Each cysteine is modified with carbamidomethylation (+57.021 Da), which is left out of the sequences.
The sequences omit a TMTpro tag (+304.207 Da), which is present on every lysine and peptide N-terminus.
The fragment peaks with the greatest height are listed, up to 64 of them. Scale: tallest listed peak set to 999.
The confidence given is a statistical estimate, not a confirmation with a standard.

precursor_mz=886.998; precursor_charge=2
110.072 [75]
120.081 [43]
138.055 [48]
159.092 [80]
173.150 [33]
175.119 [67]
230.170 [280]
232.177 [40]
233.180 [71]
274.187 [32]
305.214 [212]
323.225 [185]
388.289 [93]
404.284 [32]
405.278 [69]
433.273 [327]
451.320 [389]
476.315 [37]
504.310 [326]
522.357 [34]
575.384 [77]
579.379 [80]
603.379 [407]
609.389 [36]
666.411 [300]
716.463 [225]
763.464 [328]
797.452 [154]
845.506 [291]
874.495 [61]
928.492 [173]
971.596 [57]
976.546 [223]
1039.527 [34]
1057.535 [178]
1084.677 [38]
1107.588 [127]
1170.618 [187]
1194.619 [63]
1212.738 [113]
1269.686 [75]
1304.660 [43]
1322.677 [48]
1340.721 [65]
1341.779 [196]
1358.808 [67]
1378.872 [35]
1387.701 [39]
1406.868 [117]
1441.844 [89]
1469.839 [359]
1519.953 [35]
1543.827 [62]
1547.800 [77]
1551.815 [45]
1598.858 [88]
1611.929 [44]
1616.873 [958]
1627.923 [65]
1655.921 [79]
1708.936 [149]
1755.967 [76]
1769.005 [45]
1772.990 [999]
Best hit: QAVIEMMSQK (confidence 0.99)
Modifications: only the fixed ones
Elemental formula: C64[13C]14H135N15[15N]4O22S2
Theoretical neutral mass: 1771.9822 Da
Bonds covered: 9 of 9
Protein: Prefoldin subunit 5 (PFDN5, A0A9F2N7D4)
Location: 129-138
Observed mass: 1771.981 Da
Peak annotations: {"305.214": "intact tag", "405.278": "a1", "433.273": "b1", "451.320": "y1", "476.315": "a2", "504.310": "b2", "575.384": "a3", "579.379": "y2", "603.379": "b3", "666.411": "y3", "716.463": "b4", "797.452": "y4", "845.506": "b5", "928.492": "y5", "976.546": "b6", "1039.527": "y6-18", "1057.535": "y6", "1107.588": "b7", "1170.618": "y7", "1194.619": "b8", "1269.686": "y8", "1304.660": "b9-18", "1322.677": "b9", "1340.721": "y9", "1772.990": "prec"}

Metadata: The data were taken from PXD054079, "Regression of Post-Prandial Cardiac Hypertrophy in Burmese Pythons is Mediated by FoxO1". Species sampled: Python bivittatus. The sample: material: heart ventricle tissue; mixed: pooled feeding timepoints (TMT multiplex). Enzyme used for proteolysis: trypsin. Instrument of acquisition: Q Exactive HF-X. Where isotope peaks gave a fragment's charge, it was converted to its singly charged m/z.